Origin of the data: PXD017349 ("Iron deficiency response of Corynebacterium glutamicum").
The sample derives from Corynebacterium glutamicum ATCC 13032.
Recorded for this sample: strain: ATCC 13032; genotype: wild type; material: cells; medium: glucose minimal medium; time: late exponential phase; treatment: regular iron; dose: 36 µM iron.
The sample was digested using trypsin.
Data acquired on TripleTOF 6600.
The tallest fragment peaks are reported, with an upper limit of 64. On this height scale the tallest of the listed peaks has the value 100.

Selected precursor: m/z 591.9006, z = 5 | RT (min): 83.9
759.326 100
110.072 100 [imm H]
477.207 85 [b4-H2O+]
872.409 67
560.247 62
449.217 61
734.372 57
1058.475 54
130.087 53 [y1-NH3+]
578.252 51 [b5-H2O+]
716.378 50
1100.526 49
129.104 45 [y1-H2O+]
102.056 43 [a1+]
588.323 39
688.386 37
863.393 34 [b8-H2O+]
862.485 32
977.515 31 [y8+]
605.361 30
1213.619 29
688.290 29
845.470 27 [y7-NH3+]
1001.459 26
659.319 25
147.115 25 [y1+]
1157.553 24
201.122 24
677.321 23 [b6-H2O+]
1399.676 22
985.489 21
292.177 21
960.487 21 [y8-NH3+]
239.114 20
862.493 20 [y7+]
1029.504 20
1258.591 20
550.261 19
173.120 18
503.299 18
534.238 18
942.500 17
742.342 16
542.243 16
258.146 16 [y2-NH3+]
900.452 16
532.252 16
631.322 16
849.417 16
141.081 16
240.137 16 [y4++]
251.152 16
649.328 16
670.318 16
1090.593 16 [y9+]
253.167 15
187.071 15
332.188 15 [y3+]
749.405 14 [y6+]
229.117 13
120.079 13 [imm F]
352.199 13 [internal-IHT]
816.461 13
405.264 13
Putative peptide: EDIHTVGELAERAESDLLDIRNFGQK
How sure: fairly confident
Modifications: none
Formula: C126H203N37O45
Theoretical neutral mass: 2954.4734 Da
Mass error: -2.3 ppm
Cleavages seen: 7 of 25
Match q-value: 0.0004
Organism: Corynebacterium glutamicum
Neutral mass: 2954.467 Da
Residues the ladder does not order: E1-L17, R21-N22, G24-Q25